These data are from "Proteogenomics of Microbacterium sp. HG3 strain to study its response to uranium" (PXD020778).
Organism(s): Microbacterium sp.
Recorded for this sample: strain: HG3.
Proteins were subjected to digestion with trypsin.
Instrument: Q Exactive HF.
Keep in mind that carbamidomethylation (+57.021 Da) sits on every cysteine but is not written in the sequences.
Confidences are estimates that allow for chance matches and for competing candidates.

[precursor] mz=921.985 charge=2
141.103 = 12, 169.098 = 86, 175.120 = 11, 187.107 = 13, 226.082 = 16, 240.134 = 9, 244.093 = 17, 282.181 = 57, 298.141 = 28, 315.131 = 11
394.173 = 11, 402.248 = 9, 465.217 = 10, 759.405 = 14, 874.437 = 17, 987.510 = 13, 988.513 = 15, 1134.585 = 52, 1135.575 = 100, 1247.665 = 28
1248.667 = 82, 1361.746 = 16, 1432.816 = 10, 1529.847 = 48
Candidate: ENAPAIIFIDEIDAVGR
Conf.: 99%
Modifications: none | Theoretical neutral mass: 1841.9523 Da | Explained intensity: 42% | Bond coverage: 9 of 16 | From protein: ATP-dependent zinc metalloprotease FtsH (ftsH, A0ACD4B7K3) | Precursor neutral mass: 1841.955 Da | Order not fixed by the main ion series: E1-N2, P4-I6, E11-D13, A14-G16
Peak assignments:
- y1+, 175.120
- b2-H2O+, 226.082
- int APA, 240.134
- b2+, 244.093
- int PAI, 282.181
- b3+, 315.131
- b4-H2O+, 394.173
- y4+, 402.248
- b5-H2O+, 465.217
- y7+, 759.405
- y8+, 874.437
- y9+, 987.510
- y9+ 13C, 988.513
- y10+, 1134.585
- y11+, 1247.665